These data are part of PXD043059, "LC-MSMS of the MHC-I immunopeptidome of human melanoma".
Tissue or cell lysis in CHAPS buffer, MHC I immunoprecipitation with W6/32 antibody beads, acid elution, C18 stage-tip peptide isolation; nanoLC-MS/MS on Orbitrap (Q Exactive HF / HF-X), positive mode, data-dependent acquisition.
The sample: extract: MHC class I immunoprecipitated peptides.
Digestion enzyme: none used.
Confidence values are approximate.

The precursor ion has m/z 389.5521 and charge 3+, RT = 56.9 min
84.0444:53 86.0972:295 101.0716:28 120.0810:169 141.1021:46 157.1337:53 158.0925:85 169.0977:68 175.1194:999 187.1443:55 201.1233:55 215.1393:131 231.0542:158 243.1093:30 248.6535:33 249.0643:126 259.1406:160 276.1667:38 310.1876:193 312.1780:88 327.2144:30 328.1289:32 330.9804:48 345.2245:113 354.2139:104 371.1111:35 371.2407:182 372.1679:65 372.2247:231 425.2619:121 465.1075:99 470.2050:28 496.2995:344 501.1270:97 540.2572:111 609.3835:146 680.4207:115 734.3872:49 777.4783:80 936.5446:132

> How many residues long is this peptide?
10 residues long.

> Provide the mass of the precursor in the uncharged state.
1165.634 Da; that is (m/z − 1.00728) times 3.

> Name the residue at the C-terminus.
R, arginine.

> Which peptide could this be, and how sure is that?
QNFPAIAIHR (prob. 0.99)

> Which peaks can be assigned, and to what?
y1: 175.1194
y2: 312.1780
y3: 425.2619
y4: 496.2995
y4^2: 248.6535
y5: 609.3835
y6: 680.4207
y7: 777.4783
b2: 243.1093
y1-NH3: 158.0925
b3-H2O: 372.1679
b4-NH3: 470.2050
b5-H2O: 540.2572
a1: 101.0716
int. PA-CO: 141.1021
int. PA: 169.0977
Q-NH3 immonium: 84.0444
L/I immonium: 86.0972
F immonium: 120.0810

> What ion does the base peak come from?
Ion: y1. m/z: 175.1194. Corresponds to the last residue (R), charge 1+.

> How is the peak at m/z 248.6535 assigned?
The m/z 248.6535 peak is y4^2, meaning the last 4 residues (AIHR), charge 2+.

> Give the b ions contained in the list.
b2.

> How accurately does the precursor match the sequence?
Theoretical m/z = 389.5525, thus error = -1.0 ppm.